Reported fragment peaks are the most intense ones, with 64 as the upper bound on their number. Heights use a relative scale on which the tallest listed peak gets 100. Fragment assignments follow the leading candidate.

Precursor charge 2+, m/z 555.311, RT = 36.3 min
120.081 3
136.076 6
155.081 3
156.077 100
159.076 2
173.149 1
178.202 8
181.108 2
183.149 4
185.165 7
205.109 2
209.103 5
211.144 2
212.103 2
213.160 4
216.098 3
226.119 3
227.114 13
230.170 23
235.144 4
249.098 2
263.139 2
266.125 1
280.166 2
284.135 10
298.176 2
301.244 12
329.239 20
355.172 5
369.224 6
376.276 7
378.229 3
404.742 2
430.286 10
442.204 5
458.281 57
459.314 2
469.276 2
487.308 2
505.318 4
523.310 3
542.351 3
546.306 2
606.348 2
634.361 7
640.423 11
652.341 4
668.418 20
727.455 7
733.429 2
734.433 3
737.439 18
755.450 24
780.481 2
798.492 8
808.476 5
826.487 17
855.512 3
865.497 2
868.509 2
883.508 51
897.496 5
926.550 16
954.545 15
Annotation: {"y1": 156.077, "b2": 458.281, "b7": 883.508, "b5": 755.450, "tag ion": 230.170, "b1": 329.239, "b4": 668.418, "b5-H2O": 737.439, "b6": 826.487, "a8": 926.550, "b8": 954.545, "y2": 227.114, "a1": 301.244, "a4": 640.423, "a2": 430.286, "y3": 284.135, "a6": 798.492, "a5": 727.455, "b6-H2O": 808.476, "y4": 355.172, "y2-H2O": 209.103, "y5": 442.204, "y7": 652.341, "internal-PL-CO": 183.149, "a7": 855.512, "internal-SAG": 216.098, "prec-H2O^2+": 546.306, "internal-PLS": 298.176, "internal-PLS-H2O": 280.166, "internal-PL": 211.144, "b7-H2O": 865.497, "internal-SA": 159.076, "y3-H2O": 266.125}
Candidates, best first:
  (+229.16)-VEPLSAGAH: 0.99
Modifications: a TMT 6/10/11-plex tag on the N-terminus | Molecular formula: C46[13C]4H81N12[15N]O15 | Calculated monoisotopic mass: 1108.6080 Da | Share of listed intensity explained: 82% | Protein: Leukotriene-B4 omega-hydroxylase 3 (Cyp4f14, Q9EP75) | Measured neutral mass: 1108.607 Da | Order not fixed by the main ion series: P3-L4

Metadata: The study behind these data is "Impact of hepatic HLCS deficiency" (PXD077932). The sample analysed here came from Mus musculus. Recorded for this sample: run type: fraction series; material: liver; genotype: Hlcs floxed; time: 24 h fasted; tmt mix: eGFP-injected control and iCre-injected Hlcs liver knockout; fraction: 18. Digested with trypsin. Spectra were recorded on Orbitrap Fusion Lumos using HCD fragmentation.